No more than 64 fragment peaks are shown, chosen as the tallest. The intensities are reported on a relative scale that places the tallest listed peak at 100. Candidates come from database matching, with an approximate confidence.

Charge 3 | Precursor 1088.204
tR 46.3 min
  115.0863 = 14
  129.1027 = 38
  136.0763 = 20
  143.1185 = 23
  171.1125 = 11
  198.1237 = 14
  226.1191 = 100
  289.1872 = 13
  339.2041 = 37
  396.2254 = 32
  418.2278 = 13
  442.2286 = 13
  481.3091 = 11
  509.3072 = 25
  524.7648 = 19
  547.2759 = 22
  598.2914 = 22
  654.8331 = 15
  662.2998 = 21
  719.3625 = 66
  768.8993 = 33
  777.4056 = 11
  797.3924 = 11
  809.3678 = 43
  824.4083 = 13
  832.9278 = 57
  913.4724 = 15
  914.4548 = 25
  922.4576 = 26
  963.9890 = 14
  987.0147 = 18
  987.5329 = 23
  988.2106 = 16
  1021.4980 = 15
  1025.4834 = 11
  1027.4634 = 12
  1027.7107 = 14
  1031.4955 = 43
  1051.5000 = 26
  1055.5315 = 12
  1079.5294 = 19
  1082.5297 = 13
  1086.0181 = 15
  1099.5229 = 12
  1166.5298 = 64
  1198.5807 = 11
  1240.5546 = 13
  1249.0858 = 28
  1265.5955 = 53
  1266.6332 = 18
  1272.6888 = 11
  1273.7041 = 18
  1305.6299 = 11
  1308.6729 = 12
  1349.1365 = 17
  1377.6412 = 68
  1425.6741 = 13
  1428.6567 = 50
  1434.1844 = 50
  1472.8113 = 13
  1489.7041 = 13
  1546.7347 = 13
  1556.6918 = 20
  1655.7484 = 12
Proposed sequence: GLPQLGSLGSGNHFLEVQYVDEIFDEEAAK
Reliability: very strong
Alternatives: none
Modified residues: none
Chemical formula: C146H220N36O49
Intensity explained: 62%
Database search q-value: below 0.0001
From protein: tRNA-splicing ligase RtcB (rtcB, Q6LXF9)
Position in protein: 191-220
Measured neutral mass: 3261.590 Da
Fragment annotation: y1-H2O+ (129.1027), imm(Y) (136.0763), a2+ (143.1185), b2+ (171.1125), internal PQ-CO (198.1237), internal PQ (226.1191), y3+ (289.1872), internal LPQ (339.2041), b4+ (396.2254), y4+ (418.2278), b5+ (509.3072), y5+ (547.2759), y6+ (662.2998), y7+ (809.3678), y8+ (922.4576), y28+++ (1031.4955), y9+ (1051.5000), precursor-NH3+++ (1082.5297), y10+ (1166.5298), y22-NH3++ (1240.5546), y22++ (1249.0858), y11+ (1265.5955), y23++ (1305.6299), y24++ (1349.1365), y25++ (1377.6412), y26-NH3++ (1425.6741), y12+ (1428.6567), y26++ (1434.1844), y27-NH3++ (1489.7041), y28++ (1546.7347), y13+ (1556.6918), y14+ (1655.7484)

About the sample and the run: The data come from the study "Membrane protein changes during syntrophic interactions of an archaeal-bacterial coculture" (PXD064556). Species listed for the study: Nitratidesulfovibrio vulgaris str. Hildenborough and Methanococcus maripaludis S2. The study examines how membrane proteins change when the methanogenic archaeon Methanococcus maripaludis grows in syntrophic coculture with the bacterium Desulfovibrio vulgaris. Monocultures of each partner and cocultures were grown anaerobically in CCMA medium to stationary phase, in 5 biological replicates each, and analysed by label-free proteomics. Conditions of this sample: treatment: monoculture; material: whole cells; medium: CCMA medium, anaerobic, 37 °C; time: stationary phase. Cleaved with trypsin. Instrument used: Orbitrap Exploris 480. Fragmentation used: HCD.